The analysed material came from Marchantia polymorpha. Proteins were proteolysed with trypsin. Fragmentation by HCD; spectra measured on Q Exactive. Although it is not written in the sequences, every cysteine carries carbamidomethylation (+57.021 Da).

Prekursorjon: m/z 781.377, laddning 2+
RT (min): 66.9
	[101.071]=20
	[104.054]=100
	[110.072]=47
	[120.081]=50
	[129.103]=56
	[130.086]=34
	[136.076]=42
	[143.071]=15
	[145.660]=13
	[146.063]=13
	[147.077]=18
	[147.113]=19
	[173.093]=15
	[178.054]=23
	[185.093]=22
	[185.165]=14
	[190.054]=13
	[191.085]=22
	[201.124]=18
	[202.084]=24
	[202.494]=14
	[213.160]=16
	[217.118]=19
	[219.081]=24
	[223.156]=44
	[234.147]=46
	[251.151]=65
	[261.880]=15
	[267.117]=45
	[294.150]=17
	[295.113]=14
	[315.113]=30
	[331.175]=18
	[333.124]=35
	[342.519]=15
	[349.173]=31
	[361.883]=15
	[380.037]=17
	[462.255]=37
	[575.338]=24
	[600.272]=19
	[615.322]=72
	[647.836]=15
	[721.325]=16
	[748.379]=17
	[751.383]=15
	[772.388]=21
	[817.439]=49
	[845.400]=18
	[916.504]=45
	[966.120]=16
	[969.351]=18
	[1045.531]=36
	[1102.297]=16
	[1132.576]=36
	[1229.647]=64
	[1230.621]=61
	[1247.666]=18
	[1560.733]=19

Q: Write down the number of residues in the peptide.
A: Number of residues: 14.

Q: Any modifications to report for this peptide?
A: No modification to report.

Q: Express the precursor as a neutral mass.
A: With 1.00728 as the proton mass, (m/z − 1.00728) × 2 = 1560.739 Da.

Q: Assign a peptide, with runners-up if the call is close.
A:
1. MSNPSEVNQLLDSK [99%]

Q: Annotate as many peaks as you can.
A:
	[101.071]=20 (imm(Q))
	[104.054]=100 (imm(M))
	[110.072]=47 (unassigned)
	[120.081]=50 (unassigned)
	[129.103]=56 (y1-H2O)
	[130.086]=34 (y1-NH3)
	[136.076]=42 (unassigned)
	[143.071]=15 (unassigned)
	[145.660]=13 (unassigned)
	[146.063]=13 (unassigned)
	[147.077]=18 (unassigned)
	[147.113]=19 (y1)
	[173.093]=15 (unassigned)
	[178.054]=23 (unassigned)
	[185.093]=22 (internal PS)
	[185.165]=14 (unassigned)
	[190.054]=13 (unassigned)
	[191.085]=22 (a2)
	[201.124]=18 (unassigned)
	[202.084]=24 (internal SN)
	[202.494]=14 (unassigned)
	[213.160]=16 (unassigned)
	[217.118]=19 (y2-NH3)
	[219.081]=24 (b2)
	[223.156]=44 (unassigned)
	[234.147]=46 (y2)
	[251.151]=65 (unassigned)
	[261.880]=15 (unassigned)
	[267.117]=45 (unassigned)
	[294.150]=17 (unassigned)
	[295.113]=14 (unassigned)
	[315.113]=30 (b3-H2O)
	[331.175]=18 (unassigned)
	[333.124]=35 (b3)
	[342.519]=15 (unassigned)
	[349.173]=31 (y3)
	[361.883]=15 (unassigned)
	[380.037]=17 (unassigned)
	[462.255]=37 (y4)
	[575.338]=24 (y5)
	[600.272]=19 (unassigned)
	[615.322]=72 (y11(2+))
	[647.836]=15 (unassigned)
	[721.325]=16 (unassigned)
	[748.379]=17 (unassigned)
	[751.383]=15 (unassigned)
	[772.388]=21 (p-H2O(2+))
	[817.439]=49 (y7)
	[845.400]=18 (unassigned)
	[916.504]=45 (y8)
	[966.120]=16 (unassigned)
	[969.351]=18 (unassigned)
	[1045.531]=36 (unassigned)
	[1102.297]=16 (unassigned)
	[1132.576]=36 (y10)
	[1229.647]=64 (y11)
	[1230.621]=61 (unassigned)
	[1247.666]=18 (unassigned)
	[1560.733]=19 (unassigned)

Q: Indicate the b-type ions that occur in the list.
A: b2 and b3.

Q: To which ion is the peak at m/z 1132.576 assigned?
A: m/z 1132.576 is identified as y10, representing the last 10 residues (SEVNQLLDSK), charge 1+.